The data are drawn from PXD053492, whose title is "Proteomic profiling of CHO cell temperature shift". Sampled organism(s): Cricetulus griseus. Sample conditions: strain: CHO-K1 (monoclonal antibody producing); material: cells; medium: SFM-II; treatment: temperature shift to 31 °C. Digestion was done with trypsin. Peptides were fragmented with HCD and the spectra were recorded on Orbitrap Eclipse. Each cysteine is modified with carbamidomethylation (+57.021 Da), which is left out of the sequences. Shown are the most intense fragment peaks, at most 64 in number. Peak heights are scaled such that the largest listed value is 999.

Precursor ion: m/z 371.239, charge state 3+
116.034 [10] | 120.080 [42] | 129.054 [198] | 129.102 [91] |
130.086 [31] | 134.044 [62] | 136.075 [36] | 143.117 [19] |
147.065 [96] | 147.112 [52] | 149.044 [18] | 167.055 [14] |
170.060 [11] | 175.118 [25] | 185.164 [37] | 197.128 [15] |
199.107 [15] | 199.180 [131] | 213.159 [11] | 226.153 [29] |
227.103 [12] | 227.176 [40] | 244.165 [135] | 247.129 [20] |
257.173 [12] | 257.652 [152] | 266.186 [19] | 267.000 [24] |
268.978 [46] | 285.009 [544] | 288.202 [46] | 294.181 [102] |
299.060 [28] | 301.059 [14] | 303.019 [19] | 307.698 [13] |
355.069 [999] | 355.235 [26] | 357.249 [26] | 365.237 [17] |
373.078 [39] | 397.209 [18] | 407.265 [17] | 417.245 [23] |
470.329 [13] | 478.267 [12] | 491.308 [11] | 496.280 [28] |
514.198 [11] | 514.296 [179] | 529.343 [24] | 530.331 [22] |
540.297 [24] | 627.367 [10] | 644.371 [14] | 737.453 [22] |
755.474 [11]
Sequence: IKELGTLIPK (good, 90%)
Intensity explained: 12%; Backbone bonds with an ion: 4 of 9; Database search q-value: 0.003
Assignments: 244.17 y2; 129.10 y1-H2O; 147.11 y1; 130.09 y1-NH3; 226.15 y2-H2O; 357.25 y3; 737.45 b7-H2O; 365.24 precursor-H2O³⁺; 470.33 y4; 755.47 b7; 491.31 y9-NH3²⁺